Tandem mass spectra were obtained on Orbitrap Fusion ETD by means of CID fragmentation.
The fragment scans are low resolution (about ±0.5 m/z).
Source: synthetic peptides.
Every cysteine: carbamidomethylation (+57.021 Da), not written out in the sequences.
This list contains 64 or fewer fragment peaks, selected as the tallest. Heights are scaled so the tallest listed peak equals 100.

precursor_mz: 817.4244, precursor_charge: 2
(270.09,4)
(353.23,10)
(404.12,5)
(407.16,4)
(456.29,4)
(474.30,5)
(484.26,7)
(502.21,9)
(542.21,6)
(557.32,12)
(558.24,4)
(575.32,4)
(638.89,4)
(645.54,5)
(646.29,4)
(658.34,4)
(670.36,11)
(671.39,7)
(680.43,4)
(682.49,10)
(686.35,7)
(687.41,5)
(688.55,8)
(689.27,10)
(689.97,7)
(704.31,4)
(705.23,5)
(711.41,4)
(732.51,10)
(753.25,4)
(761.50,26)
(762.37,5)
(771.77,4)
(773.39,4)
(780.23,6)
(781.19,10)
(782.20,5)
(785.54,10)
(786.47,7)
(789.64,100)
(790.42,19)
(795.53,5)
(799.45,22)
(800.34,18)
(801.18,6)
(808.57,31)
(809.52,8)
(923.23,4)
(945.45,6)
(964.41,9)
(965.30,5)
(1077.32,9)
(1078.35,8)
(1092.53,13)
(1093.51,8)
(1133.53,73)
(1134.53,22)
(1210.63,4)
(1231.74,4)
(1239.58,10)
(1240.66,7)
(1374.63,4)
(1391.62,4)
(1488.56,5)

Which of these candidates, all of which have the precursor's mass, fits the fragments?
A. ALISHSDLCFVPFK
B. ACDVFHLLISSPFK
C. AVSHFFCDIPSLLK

Answer: C, AVSHFFCDIPSLLK. How many b and y ions match? 2 for A, 2 for B and 15 for C.

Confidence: 99%
Identified fragments: 542.21 [b(5)] | 557.32 [y(5)] | 558.24 [y(5) isotope] | 670.36 [y(6)] | 689.27 [b(6)] | 732.51 [y(12)++] | 785.54 [y(7)] | 808.57 [p-H2O++] | 945.45 [y(8)] | 964.41 [b(8)] | 965.30 [b(8) isotope] | 1077.32 [b(9)] | 1078.35 [b(9) isotope] | 1092.53 [y(9)] | 1093.51 [y(9) isotope] | 1239.58 [y(10)] | 1240.66 [y(10) isotope] | 1374.63 [b(12)]